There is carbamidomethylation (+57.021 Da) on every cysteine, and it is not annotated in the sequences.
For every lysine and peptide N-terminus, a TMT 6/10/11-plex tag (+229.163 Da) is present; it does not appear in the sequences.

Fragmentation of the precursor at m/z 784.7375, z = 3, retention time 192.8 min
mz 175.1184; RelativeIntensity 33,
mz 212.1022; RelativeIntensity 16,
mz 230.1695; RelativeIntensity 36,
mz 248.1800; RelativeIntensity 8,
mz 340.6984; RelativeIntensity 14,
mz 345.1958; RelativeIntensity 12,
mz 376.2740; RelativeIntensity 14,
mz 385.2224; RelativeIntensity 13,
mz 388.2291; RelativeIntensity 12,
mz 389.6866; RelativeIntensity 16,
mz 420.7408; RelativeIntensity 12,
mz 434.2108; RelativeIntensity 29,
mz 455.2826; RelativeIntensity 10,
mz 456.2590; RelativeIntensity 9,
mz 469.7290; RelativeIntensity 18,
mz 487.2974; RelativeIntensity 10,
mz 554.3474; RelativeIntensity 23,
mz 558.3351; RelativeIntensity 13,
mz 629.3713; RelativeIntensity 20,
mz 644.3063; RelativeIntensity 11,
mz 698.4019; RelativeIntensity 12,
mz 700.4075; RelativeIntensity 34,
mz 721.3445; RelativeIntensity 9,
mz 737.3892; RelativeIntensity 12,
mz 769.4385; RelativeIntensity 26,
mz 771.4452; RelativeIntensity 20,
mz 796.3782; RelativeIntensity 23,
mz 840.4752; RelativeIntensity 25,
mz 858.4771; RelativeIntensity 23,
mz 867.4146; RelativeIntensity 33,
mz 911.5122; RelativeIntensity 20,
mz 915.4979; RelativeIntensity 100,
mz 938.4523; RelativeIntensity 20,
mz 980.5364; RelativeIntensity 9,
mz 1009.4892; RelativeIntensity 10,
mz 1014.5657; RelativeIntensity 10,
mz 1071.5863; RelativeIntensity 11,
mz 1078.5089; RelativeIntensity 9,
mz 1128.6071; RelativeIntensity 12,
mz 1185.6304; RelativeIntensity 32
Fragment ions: y1 at 175.12; y4 at 388.23; y5 at 487.30; y6 at 558.34; y7 at 629.37; y8 at 700.41; y9 at 771.45; y10 at 858.48; y11 at 915.50; y12 at 1014.57; y13 at 1071.59; y14 at 1128.61; y15 at 1185.63; b6 at 796.38; b7 at 867.41; b8 at 938.45; b9 at 1009.49; y10-H2O^2 at 420.74; b3-H3PO4 at 455.28; b4-H3PO4 at 554.35; b5-H2O at 721.34; b6-H3PO4 at 698.40; b7-H3PO4 at 769.44; b8-H3PO4 at 840.48; b9-H3PO4 at 911.51; b10-H2O at 1078.51; whole tag at 230.17
Peptide call: GVS(ph)VSGAAASAGGGVGSAAAAVAAAR - secure
Modified residues: phosphorylation on S3 | Elemental formula: C91[13C]4H164N30[15N]O36P | Calculated mass: 2351.1797 Da | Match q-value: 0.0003 | Taxon: Chlamydomonas reinhardtii | Order not fixed by the main ion series: G1-G6, S10-A11

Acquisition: Sample from Chlamydomonas reinhardtii. Experimental condition: method: TMT 6-plex, Q Exactive Plus. Digestion was done with trypsin. The peptide ions were fragmented by HCD.